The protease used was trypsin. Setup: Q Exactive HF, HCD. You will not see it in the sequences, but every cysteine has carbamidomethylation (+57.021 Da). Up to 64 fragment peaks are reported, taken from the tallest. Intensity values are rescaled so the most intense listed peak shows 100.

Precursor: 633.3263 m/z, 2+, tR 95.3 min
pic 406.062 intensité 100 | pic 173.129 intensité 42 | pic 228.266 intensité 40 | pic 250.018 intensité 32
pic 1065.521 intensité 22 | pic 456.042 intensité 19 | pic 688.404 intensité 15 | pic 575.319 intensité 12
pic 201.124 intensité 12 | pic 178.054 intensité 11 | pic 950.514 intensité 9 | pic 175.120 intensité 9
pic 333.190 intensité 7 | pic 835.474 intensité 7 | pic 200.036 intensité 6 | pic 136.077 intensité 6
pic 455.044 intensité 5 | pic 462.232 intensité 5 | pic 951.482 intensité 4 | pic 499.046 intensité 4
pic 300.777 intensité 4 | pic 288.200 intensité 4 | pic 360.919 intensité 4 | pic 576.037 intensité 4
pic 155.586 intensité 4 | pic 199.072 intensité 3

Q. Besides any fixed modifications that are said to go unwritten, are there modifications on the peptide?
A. No.

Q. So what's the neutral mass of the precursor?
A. It is 1264.638 Da, since (m/z − 1.00728) × 2 gives that value.

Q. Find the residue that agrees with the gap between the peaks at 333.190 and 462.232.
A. It works out to 129.042, which fits glutamate (E) (residue mass 129.043).

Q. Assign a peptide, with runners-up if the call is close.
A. SLDDFLLESAR
Posterior probability: 0.99

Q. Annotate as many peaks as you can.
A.
ion	m/z
a2	173.129
y1	175.120
b2	201.124
y3	333.190
y4	462.232
y5	575.319
y6	688.404
y7	835.474
y9	1065.521

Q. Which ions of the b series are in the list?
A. b2.

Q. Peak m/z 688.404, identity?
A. m/z: 688.404 | Ion: y6 | Description: the last 6 residues (LLESAR), charge 1+